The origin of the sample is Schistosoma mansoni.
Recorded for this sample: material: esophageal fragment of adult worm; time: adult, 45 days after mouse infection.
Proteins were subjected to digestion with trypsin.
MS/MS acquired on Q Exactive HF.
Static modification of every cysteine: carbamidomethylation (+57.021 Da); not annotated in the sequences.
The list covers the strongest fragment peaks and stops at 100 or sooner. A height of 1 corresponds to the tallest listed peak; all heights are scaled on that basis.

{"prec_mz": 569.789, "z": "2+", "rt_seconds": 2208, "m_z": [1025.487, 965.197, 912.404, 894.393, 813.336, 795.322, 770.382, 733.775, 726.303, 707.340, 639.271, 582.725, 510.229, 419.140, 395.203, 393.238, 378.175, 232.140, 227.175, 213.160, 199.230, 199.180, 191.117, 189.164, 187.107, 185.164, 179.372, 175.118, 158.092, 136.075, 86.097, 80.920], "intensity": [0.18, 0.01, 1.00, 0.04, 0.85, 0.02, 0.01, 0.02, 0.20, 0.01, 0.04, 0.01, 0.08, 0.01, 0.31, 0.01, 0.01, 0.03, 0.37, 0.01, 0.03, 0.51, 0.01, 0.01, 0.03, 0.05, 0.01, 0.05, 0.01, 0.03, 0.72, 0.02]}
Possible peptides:
#1 ILVSSEDYGR [0.99]
PTMs: none | Monoisotopic mass: 1137.5666 Da | Explained intensity: 97% | Backbone bonds with an ion: 9 of 9 | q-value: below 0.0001 | Neutral mass: 1137.563 Da
Assignments: 86.10 = immonium L/I, 136.08 = immonium Y, 158.09 = y1-NH3, 175.12 = y1, 185.16 = internal LV-CO, 187.11 = internal VS, 199.18 = a2, 213.16 = internal LV, 227.18 = b2, 232.14 = y2, 378.18 = y3-NH3, 395.20 = y3, 419.14 = internal SSED, 510.23 = y4, 639.27 = y5, 726.30 = y6, 795.32 = y7-H2O, 813.34 = y7, 894.39 = y8-H2O, 912.40 = y8, 1025.49 = y9